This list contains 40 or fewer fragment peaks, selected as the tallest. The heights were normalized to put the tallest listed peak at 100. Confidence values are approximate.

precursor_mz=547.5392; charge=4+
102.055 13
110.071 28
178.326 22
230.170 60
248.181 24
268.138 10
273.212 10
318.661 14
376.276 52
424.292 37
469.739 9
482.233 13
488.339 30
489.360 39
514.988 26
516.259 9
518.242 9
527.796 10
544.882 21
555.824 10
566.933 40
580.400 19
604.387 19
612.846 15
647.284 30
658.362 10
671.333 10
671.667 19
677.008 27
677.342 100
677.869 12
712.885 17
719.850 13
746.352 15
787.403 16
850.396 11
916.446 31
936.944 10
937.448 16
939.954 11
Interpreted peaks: 376.276 (y1 +K[TMT6plex]); 489.360 (y2 +I); 604.387 (y3 +D); 555.824 (y5^2+ +C[Methylthio]K[TMT6plex]); 612.846 (y6^2+ +N); 712.885 (y8^2+ +AE); 268.138 (b2^2+ +[TMT6plex]-C[Methylthio]R); 482.233 (b6^2+); 566.933 (b10^3+); 518.242 (b2-17); 647.284 (b3-17); 746.352 (b4-17); 102.055 (imm(E)); 230.170 (tag ion)
Plausible peptides:
1) [TMT6plex]-C[Methylthio]REVAENC[Methylthio]K[TMT6plex]DIK[TMT6plex] (prob. 99%)
Modified residues: a TMT 6/10/11-plex tag on the N-terminus, methylthio (MMTS) blocking on C1, methylthio (MMTS) blocking on C8, a TMT 6/10/11-plex tag on K9 and a TMT 6/10/11-plex tag on K12
Formula: C82[13C]12H162N21[15N]3O26S4
Precursor mass error: -0.5 ppm
Backbone bonds with an ion: 7 of 11
Protein: Isocitrate dehydrogenase [NAD] subunit alpha, mitochondrial (Idh3a, Q9D6R2)
Location: 215-226
Species: Mus musculus
Precursor neutral mass: 2186.128 Da
Stretches of unproven order: C1-R2, E3-V4, A5-E6, C8-K9

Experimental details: Source species: Mus musculus. Sample details: strain: C57BL/6J; material: quadriceps muscle; extract: TiO2 phosphopeptide enrichment (acetyl-lysine flow-through); sex: male; mixed groups: young, aged, aged + Corylin, pooled reference. Protease used: trypsin. The measurements were made on Orbitrap Fusion Lumos.